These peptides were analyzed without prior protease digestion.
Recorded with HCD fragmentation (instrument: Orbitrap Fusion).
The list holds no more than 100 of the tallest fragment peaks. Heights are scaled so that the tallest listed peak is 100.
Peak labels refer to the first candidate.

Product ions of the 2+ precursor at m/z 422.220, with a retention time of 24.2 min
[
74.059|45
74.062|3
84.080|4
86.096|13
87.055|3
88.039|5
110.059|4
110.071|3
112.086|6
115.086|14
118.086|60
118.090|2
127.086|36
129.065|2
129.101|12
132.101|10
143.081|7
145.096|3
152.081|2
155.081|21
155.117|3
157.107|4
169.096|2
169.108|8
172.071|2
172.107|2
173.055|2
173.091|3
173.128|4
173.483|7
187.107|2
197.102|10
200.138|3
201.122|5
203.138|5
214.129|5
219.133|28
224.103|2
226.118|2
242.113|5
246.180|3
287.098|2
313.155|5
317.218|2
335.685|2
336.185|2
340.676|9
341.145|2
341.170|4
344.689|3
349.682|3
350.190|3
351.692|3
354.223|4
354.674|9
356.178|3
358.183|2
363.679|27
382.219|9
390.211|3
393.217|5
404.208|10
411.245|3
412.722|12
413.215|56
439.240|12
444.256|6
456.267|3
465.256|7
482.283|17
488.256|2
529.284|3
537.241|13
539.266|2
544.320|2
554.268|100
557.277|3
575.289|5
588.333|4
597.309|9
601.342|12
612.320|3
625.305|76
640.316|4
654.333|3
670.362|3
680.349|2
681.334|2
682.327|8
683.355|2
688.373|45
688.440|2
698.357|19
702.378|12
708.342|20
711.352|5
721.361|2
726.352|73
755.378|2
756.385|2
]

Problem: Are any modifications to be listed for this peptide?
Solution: No, none to report.

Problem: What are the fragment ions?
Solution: Imm-T (74.059); Imm-D (88.039); Imm-R-NH3 (112.086); y1 (118.086); int(GP-CO) (127.086); int(AG) (129.065); int(AT-CO) (145.096); int(GP) (155.081); int(PA) (169.096); int(GD) (173.055); int(AT) (173.091); b2-NH3 (197.102); y2-H2O (201.122); b2 (214.129); y2 (219.133); int(GPA) (226.118); b7++ (313.155); int(PAGD) (341.145); a4 (354.223); b8-H2O++ (354.674); b8++ (363.679); b4 (382.219); a5 (411.245); prec-H2O++ (413.215); b5 (439.240); b6-NH3 (537.241); b6 (554.268); a7 (597.309); b7 (625.305); a8 (698.357); b8-H2O (708.342); b8 (726.352)

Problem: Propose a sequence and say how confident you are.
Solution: RGPAGDATV [high, 99%]

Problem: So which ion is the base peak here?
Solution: m/z 554.268 is due to b6, that is, the first 6 residues (RGPAGD), charge 1+.